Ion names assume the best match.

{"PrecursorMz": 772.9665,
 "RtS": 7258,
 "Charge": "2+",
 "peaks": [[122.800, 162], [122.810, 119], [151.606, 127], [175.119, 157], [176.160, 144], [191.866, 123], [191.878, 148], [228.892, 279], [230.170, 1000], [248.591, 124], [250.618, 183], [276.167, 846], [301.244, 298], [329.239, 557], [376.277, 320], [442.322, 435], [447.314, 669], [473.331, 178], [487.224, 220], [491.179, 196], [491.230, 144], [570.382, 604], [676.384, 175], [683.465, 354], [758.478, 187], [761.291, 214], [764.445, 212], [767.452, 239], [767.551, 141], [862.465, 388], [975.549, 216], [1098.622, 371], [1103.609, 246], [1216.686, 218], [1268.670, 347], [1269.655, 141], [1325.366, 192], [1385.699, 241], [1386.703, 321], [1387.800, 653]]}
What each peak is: 376.277: y(1) | 447.314: y(2) | 676.384: y(4) | 862.465: y(5) | 975.549: y(6) | 1103.609: y(7) | 1216.686: y(8) | 329.239: b(1) | 442.322: b(2) | 570.382: b(3) | 683.465: b(4) | 1098.622: b(7) | 301.244: a(1) | 764.445: precursor-17^2 | 230.170: intact tag
First choice: [+229.1629]-VIQIWNDAK[+229.1629], 99%
Mods: a TMT 6/10/11-plex tag on the N-terminus and a TMT 6/10/11-plex tag on K9
Elemental formula: C66[13C]8H119N15[15N]2O18
Precursor error: +3.6 ppm
Matched intensity: 51%
Protein: DNA-directed RNA polymerase subunit beta' (rpoC, A0A508ZAW6)

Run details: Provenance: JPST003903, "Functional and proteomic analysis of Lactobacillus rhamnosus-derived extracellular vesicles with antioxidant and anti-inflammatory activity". The sample is from Lacticaseibacillus rhamnosus. The sample: strain: BS-Pro-8 (KCTC 15876BP); material: bacterial vesicles (extracellular vesicles and cell-derived vesicles, pooled); method: TMT 6-plex, nano-LC C18, Orbitrap Exploris 480; tmt channels: extracellular vesicles and cell-derived vesicles. The digestion used trypsin. These are HCD spectra.